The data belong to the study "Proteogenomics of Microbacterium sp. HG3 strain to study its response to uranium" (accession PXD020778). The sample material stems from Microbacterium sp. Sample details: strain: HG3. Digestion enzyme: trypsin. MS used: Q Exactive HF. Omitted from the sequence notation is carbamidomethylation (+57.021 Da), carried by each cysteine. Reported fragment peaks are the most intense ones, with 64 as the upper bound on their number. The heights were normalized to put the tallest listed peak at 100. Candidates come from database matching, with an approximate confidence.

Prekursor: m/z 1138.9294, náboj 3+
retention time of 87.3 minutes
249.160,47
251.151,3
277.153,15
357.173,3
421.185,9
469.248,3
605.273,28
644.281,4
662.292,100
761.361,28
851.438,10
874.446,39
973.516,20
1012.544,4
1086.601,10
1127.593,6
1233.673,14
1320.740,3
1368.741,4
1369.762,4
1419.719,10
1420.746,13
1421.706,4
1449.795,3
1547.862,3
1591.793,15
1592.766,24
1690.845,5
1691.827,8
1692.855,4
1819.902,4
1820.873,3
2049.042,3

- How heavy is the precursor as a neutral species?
  3413.766 Da; that is (m/z − 1.00728) times 3.

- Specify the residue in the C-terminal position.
  K (lysine).

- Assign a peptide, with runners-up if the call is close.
    LYPGGTRPAVDKLNLEVGDGEFLVLVGPSGCGK, probability 95%

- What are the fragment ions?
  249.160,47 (a2+)
251.151,3 (unassigned)
277.153,15 (b2+)
357.173,3 (unassigned)
421.185,9 (y4+)
469.248,3 (unassigned)
605.273,28 (y6+)
644.281,4 (y7-H2O+)
662.292,100 (y7+)
761.361,28 (y8+)
851.438,10 (unassigned)
874.446,39 (y9+)
973.516,20 (y10+)
1012.544,4 (b10+)
1086.601,10 (y11+)
1127.593,6 (b11+)
1233.673,14 (y12+)
1320.740,3 (unassigned)
1368.741,4 (b13+)
1369.762,4 (unassigned)
1419.719,10 (y14+)
1420.746,13 (unassigned)
1421.706,4 (unassigned)
1449.795,3 (unassigned)
1547.862,3 (unassigned)
1591.793,15 (y16+)
1592.766,24 (unassigned)
1690.845,5 (y17+)
1691.827,8 (unassigned)
1692.855,4 (unassigned)
1819.902,4 (y18+)
1820.873,3 (unassigned)
2049.042,3 (unassigned)

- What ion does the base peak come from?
  The identity of the m/z 662.292 peak is y7+: the last 7 residues (GPSGCGK), charge 1+.

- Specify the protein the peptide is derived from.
  Sn-glycerol-3-phosphate ABC transporter ATP-binding protein UgpC (ugpC, A0ACD4B422, Microbacterium maritypicum), residues 12 to 44 (shared; other genes: 1).

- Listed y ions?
  y4, y6, y7, y8, y9, y10, y11, y12, y14, y16, y17 and y18.

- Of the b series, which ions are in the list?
  b2, b10, b11 and b13.